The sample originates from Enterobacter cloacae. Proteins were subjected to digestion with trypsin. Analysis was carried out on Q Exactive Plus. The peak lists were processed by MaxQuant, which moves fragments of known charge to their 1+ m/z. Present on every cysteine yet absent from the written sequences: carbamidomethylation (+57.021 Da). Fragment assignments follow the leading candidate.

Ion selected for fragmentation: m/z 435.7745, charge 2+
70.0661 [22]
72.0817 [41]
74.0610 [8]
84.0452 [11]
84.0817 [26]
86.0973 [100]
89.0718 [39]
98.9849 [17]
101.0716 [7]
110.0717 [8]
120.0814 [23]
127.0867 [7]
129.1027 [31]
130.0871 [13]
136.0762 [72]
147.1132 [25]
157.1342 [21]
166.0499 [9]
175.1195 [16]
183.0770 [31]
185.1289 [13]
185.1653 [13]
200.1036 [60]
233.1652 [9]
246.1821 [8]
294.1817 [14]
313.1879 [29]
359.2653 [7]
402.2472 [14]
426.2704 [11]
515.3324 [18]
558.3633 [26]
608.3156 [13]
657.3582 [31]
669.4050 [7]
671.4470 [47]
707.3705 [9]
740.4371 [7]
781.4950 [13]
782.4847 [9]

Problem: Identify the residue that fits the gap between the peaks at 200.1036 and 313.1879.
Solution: That is a gap of 113.0843, so it matches leucine or isoleucine (L/I) (residue mass 113.0841).

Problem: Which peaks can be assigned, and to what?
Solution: 72.08 = immonium V, 84.05 = immonium Q-NH3, 84.08 = immonium K-NH3, 86.10 = immonium L/I, 101.07 = immonium Q, 129.10 = y1-H2O, 130.09 = y1-NH3, 147.11 = y1, 157.13 = int IA-CO, 183.08 = b2-NH3, 185.13 = int IA, 200.10 = b2, 246.18 = y2, 313.19 = b3, 359.27 = y3, 426.27 = int IAQL, 558.36 = y5, 671.45 = y6, 782.48 = y7-NH3

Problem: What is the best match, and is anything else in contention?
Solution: AQIAQLVK
Assignment confidence: secure

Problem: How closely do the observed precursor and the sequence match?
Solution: The calculated value is m/z 435.7740, and the resulting error is +1.1 ppm.

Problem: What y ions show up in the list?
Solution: y1, y2, y3, y5 and y6.

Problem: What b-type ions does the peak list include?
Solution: b2 and b3.

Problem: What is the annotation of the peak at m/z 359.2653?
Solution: The annotation at m/z 359.2653 is y3, which stands for the last 3 residues (LVK), charge 1+.